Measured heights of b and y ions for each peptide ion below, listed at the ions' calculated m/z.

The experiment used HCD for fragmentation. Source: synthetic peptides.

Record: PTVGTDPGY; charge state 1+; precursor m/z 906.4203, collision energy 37
182.081 ... 4 "y1"
199.108 ... 72 "b2"
239.103 ... 11 "y2"
298.176 ... 11 "b3"
336.155 ... 100 "y3"
355.198 ... 9 "b4"
451.182 ... 10 "y4"
571.272 ... 16 "b6"

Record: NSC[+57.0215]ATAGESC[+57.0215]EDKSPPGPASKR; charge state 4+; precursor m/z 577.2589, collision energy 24
202.082 ... 42 "b2"
279.672 ... 15 "y5²⁺"
356.709 ... 2 "y7²⁺"
362.113 ... 25 "b3"
390.246 ... 2 "y3"
405.235 ... 40 "y8²⁺"
433.150 ... 11 "b4"
448.751 ... 6 "y9²⁺"
461.283 ... 2 "y4"
476.902 ... 6 "y13³⁺"
505.912 ... 17 "y14³⁺"
512.799 ... 6 "y10²⁺"
534.198 ... 4 "b5"
548.926 ... 8 "y15³⁺"
558.336 ... 8 "y5"
567.934 ... 47 "y16³⁺"
570.312 ... 6 "y11²⁺"
591.613 ... 53 "y17³⁺"
605.235 ... 6 "b6"
615.357 ... 11 "y6"
625.295 ... 100 "y18³⁺"
634.833 ... 4 "y12²⁺"
648.974 ... 83 "y19³⁺"
702.318 ... 100 "y20³⁺"
712.410 ... 21 "y7"
714.849 ... 8 "y13²⁺"
731.328 ... 8 "y21³⁺"
749.283 ... 6 "b14²⁺"
758.365 ... 15 "y14²⁺"
809.463 ... 4 "y8"
822.886 ... 4 "y15²⁺"
851.397 ... 26 "y16²⁺"
886.915 ... 23 "y17²⁺"
937.439 ... 21 "y18²⁺"
972.958 ... 2 "y19²⁺"

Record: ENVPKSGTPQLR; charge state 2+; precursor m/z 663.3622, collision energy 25
175.119 ... 3 "y1"
244.093 ... 37 "b2"
343.161 ... 19 "b3"
443.759 ... 3 "y8²⁺"
492.285 ... 100 "y9²⁺"
513.314 ... 8 "y4"
541.819 ... 16 "y10²⁺"
598.841 ... 15 "y11²⁺"
655.341 ... 11 "b6"
671.383 ... 10 "y6"
758.416 ... 23 "y7"
813.410 ... 2 "b8"
886.510 ... 5 "y8"
983.563 ... 74 "y9"